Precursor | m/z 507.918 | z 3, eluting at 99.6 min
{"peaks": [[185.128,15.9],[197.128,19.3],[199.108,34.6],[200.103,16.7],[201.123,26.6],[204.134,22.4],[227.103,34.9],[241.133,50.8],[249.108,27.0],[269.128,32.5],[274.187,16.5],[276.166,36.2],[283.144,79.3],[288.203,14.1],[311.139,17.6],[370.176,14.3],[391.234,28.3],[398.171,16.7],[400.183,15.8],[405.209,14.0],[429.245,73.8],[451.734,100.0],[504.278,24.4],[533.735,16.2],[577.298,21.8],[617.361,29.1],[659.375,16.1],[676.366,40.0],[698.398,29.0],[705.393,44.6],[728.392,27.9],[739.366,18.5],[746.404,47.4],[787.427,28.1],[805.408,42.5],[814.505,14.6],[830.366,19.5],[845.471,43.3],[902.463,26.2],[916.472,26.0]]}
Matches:
- TGLLAWM[+15.9949]DKNGDGK, probability 60%
Explained peaks: 204.134 y2, 533.735 y9(2+)

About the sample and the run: Sample source (organism): Chlorobaculum tepidum TLS. Experimental condition: material: whole cell lysate; time: 40 hours post incubation. Proteins were subjected to digestion with trypsin. Fragmentation mode: HCD.